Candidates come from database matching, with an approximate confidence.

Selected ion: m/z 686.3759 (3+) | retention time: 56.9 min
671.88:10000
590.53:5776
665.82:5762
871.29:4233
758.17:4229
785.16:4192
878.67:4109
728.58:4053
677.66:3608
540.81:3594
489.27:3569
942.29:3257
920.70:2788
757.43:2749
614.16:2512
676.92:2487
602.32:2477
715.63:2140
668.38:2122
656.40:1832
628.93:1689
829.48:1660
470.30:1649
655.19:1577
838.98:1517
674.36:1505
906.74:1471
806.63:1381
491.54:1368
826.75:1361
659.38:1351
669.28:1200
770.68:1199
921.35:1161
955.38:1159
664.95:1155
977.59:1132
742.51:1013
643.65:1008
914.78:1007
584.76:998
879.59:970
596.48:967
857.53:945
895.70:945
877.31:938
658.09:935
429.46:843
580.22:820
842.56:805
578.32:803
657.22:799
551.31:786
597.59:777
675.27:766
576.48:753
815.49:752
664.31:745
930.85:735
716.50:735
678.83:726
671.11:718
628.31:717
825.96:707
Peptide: VLGRPDTGGQVVYILDQAR, very high, 99%
Calculated monoisotopic mass: 2056.1065 Da; Bond coverage: 9 of 18; Protein: Sucrose synthase (BAE27_14315, A0A1E7YJD9); Position in protein: 281-299; Protein's organism: Acidithiobacillus caldus; Observed mass: 2056.106 Da; Residues the ladder does not order: V1-Q10
Explained peaks: {"y4": 489.27, "b10++": 491.54, "b11++": 540.81, "b12++": 590.53, "y5": 602.32, "b13++": 671.88, "y6": 715.63, "y6 isotope": 716.50, "b14++": 728.58, "b15++": 785.16, "b16++": 842.56, "y7": 878.67, "y7 isotope": 879.59, "b17++": 906.74, "b18++": 942.29, "y8": 977.59}

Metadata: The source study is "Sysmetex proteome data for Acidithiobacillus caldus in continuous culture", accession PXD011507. Taxon: Acidithiobacillus caldus. Digest: trypsin. Spectra from LTQ Orbitrap Elite, fragmentation method CID. Fragment tolerance: 0.5 m/z.